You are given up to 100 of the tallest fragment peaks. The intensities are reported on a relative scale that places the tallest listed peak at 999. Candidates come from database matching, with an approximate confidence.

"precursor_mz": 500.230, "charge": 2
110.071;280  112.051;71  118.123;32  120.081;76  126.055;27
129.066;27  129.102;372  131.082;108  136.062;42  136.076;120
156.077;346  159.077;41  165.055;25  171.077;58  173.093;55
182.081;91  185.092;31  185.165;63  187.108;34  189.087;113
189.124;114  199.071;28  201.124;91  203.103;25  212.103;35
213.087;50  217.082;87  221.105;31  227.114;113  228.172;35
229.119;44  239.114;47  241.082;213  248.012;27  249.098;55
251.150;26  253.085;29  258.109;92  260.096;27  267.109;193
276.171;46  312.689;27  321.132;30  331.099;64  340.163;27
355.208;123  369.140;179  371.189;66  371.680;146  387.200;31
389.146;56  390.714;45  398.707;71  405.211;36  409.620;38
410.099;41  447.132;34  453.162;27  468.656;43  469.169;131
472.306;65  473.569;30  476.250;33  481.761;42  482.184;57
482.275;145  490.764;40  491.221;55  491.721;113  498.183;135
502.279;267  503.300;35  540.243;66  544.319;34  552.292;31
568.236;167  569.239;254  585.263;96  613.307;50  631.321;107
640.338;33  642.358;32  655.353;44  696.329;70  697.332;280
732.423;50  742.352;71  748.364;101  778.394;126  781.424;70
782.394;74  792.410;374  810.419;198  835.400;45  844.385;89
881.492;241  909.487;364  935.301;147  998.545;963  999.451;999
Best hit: [Gln->pyro-Glu]-QEQEFKAH 0.99
Mods: cyclisation to pyroglutamate on the N-terminus | Formula: C44H62N12O15 | Backbone bonds with an ion: 6 of 7 | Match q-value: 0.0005 | Taxon: Homo sapiens | Order not shown by the fragments: Q1-E2
Explained peaks: 110.071 (H immonium) | 120.081 (F immonium) | 156.077 (y1) | 213.087 (a2) | 227.114 (y2) | 241.082 (b2) | 355.208 (y3) | 369.140 (b3) | 371.189 (y6-H2O^2+) | 371.680 (y6-NH3^2+) | 387.200 (internal-EFK-H2O) | 405.211 (internal-EFK) | 476.250 (internal-EFKA) | 491.221 (precursor-H2O^2+) | 491.721 (precursor-NH3^2+) | 498.183 (b4) | 502.279 (y4) | 613.307 (y5-H2O) | 631.321 (y5) | 742.352 (y6-NH3) | 844.385 (b7) | 999.451 (precursor)

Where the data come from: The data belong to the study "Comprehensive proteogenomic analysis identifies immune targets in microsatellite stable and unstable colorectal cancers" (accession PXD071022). The specimen is from Homo sapiens. Sample details: material: primary tumor tissue (large intestine); clinical group: colorectal adenocarcinoma; extract: HLA class I peptides (W6/32 immunoprecipitation). The peptides were measured without protease digestion. Instrument: Orbitrap Ascend.